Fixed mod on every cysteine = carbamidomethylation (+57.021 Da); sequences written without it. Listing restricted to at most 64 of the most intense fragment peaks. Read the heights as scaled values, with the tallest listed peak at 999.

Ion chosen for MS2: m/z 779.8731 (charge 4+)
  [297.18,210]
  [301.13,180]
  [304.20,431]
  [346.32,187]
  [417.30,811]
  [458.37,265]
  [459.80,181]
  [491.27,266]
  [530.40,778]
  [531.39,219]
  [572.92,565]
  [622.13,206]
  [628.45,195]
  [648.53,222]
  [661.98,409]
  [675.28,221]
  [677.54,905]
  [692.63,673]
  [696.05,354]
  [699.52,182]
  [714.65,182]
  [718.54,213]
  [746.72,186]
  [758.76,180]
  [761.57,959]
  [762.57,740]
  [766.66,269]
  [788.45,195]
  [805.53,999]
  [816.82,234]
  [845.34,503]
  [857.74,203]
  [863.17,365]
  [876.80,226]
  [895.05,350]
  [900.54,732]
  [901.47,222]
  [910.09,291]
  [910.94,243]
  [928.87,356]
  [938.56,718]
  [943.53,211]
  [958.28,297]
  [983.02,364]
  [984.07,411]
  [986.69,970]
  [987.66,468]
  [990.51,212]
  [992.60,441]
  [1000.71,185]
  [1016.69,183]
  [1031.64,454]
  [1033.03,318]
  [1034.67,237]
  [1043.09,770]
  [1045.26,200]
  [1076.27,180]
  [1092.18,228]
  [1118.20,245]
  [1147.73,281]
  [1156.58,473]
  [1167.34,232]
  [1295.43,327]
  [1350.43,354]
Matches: {"SLKVECGAWIGYEHTSFCGQQFILER with an M+1 precursor": "80%"}
Fragment matches:
304.20	y2
417.30	y3
530.40	y4
531.39	y4 isotope
572.92	b10 2+
677.54	y5
696.05	y17 3+
788.45	y6-NH3
805.53	y6
845.34	b8
863.17	b22 3+
876.80	y14 2+
900.54	b23 3+
910.09	b16 2+
938.56	b24 3+
958.28	y15 2+
986.69	y16 2+
990.51	y8
1031.64	b9
1043.09	y17 2+
1092.18	b19 2+
1350.43	b23 2+

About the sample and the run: Sample origin: Rattus norvegicus. The sample: strain: Brown Norway; material: retina. Protein digestion was performed with trypsin. Recorded on LTQ Orbitrap Velos. Fragment masses are of low resolution, good to about 0.5 m/z.